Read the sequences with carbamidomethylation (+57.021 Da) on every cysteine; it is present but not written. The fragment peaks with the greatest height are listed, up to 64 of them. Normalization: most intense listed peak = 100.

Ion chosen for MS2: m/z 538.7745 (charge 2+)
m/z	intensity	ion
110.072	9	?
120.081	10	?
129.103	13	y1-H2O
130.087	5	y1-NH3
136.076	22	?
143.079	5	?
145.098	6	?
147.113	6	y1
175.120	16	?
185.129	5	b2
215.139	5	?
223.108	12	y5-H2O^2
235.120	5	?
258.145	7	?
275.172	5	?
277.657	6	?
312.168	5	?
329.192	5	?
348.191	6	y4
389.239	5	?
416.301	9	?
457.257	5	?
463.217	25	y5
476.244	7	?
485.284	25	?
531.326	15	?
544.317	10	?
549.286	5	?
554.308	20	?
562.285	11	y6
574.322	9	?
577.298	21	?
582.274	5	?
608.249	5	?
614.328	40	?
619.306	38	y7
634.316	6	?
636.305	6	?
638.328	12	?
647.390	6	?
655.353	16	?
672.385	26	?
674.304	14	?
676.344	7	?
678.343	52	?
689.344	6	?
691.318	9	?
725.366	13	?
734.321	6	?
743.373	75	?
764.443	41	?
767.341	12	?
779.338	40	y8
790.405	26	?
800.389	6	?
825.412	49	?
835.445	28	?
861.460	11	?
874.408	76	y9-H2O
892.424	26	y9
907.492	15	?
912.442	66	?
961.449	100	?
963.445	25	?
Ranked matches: {"IALCGVN[Deamidated]GSGK": 0.99}
Monoisotopic mass: 1075.5332 Da
Share of listed intensity explained: 22%
Bonds covered: 7 of 10
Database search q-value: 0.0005
Species: Toxoplasma gondii

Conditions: Species in the dataset: Homo sapiens and Toxoplasma gondii RH. Sample details: strain: RH AP2XII-1 mAID / AP2XI-2 mAID; material: infected human foreskin fibroblast cells; genotype: AP2XII-1 and AP2XI-2 conditional double knockdown (auxin-inducible degron); treatment: indole-3-acetic acid (AP2 depletion); time: 48 h; medium: DMEM with 10% fetal bovine serum. Cleaved with trypsin. The peptides were measured on Q Exactive HF.